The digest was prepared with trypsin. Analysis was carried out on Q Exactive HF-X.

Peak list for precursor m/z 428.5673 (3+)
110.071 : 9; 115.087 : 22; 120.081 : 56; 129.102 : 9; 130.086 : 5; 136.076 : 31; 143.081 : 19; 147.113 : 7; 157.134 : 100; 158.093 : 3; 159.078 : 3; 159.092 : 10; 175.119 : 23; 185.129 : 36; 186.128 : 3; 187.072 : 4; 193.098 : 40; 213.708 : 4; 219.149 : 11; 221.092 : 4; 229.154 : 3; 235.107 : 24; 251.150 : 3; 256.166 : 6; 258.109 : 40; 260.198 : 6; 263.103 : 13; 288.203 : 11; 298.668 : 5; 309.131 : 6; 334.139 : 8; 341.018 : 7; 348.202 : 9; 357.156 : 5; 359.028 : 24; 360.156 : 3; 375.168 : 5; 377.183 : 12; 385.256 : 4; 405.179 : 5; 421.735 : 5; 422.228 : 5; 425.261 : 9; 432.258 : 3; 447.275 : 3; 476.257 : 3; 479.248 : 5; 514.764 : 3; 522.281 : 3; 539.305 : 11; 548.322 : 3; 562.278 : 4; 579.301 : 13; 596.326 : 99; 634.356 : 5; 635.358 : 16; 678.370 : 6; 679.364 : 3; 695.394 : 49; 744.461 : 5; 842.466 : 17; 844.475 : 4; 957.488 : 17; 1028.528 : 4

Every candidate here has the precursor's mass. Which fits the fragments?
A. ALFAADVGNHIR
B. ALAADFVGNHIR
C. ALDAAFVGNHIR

B fits best.

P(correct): 99%
Ions assigned: 110.071 (Imm-H) | 115.087 (internal AA-CO) | 120.081 (Imm-F) | 143.081 (internal AA) | 157.134 (a2) | 158.093 (y1-NH3) | 159.078 (internal AD-CO) | 175.119 (y1) | 185.129 (b2) | 187.072 (internal AD) | 235.107 (internal DF-CO) | 251.150 (internal HI) | 256.166 (b3) | 258.109 (internal AAD) | 263.103 (internal DF) | 288.203 (y2) | 298.668 (y5++) | 309.131 (internal GNH) | 334.139 (internal ADF) | 348.202 (y6++) | 405.179 (internal AADF) | 421.735 (y7++) | 425.261 (y3) | 479.248 (y8++) | 514.764 (y9++) | 522.281 (y4-NH3) | 539.305 (y4) | 579.301 (y5-NH3) | 596.326 (y5) | 678.370 (y6-NH3) | 695.394 (y6) | 842.466 (y7) | 957.488 (y8) | 1028.528 (y9)